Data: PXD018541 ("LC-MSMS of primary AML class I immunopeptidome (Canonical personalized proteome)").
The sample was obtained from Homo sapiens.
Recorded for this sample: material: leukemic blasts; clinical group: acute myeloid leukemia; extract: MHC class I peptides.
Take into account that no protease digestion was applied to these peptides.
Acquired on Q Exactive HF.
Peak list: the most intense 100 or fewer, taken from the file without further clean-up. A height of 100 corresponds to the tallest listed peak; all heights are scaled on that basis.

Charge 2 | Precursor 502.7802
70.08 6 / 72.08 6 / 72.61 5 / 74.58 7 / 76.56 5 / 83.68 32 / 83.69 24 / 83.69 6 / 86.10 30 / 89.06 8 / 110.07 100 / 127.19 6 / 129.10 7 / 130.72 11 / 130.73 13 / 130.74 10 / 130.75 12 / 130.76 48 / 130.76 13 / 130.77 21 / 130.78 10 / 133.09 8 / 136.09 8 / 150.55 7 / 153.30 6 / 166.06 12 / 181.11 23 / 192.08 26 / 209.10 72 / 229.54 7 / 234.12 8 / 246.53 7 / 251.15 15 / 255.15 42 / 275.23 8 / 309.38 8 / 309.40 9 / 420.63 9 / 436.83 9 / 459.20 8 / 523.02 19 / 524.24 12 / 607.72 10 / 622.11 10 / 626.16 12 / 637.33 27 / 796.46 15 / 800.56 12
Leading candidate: AHSDLILHV 98%
Modified residues: none | Elemental formula: C45H73N13O13 | Calculated mass: 1003.5451 Da | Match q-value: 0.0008 | Protein match: Putative GTP-binding protein 6 (GTPBP6, O43824) | Taxon: Homo sapiens | Measured neutral mass: 1003.546 Da | Order not shown by the fragments: A1-H2, S3-L5, H8-V9
Annotated peaks: 72.08 -> imm V | 86.10 -> imm L/I | 110.07 -> imm H | 181.11 -> a2 | 209.10 -> b2 | 251.15 -> internal LH | 255.15 -> y2 | 524.24 -> b5 | 637.33 -> b6 | 796.46 -> y7